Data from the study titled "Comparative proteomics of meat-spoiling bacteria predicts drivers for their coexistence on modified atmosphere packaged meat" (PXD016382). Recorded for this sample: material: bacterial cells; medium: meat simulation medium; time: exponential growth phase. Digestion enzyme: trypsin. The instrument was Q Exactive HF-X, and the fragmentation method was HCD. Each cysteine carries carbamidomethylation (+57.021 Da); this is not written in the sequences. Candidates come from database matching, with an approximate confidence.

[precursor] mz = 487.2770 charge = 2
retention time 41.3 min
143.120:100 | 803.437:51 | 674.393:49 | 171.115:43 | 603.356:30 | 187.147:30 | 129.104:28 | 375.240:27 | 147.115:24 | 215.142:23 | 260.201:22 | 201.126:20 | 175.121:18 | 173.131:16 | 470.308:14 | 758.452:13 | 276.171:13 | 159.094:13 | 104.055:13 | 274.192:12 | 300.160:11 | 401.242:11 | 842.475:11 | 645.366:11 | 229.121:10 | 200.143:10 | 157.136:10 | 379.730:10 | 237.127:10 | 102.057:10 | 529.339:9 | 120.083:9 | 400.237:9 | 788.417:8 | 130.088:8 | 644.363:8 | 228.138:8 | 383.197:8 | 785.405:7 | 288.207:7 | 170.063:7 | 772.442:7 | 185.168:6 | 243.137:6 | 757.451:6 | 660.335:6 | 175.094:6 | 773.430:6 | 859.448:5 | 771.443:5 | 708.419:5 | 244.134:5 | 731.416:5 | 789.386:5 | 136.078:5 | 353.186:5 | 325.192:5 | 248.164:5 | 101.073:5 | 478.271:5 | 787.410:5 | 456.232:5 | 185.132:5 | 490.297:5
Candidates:
1) GLEADIVTR	99%
Modified residues: none | Formula: C41H72N12O15 | Intensity explained: 50% | Backbone bonds with an ion: 6 of 8 | Protein match: UDP-N-acetylglucosamine--N-acetylmuramyl-(pentapeptide) pyrophosphoryl-undecaprenol N-acetylglucosamine transferase (murG, A0A1D2JR26)
Peak identities:
175.121  y1
276.171  y2
375.240  y3
603.356  y5
674.393  y6
803.437  y7
171.115  b2
300.160  b3
353.186  b4-H2O
143.120  a2
478.271  parent-H2O++
173.131  int VT-CO
201.126  int VT
215.142  int LE-CO
229.121  int DI
243.137  int LE
102.057  immonium E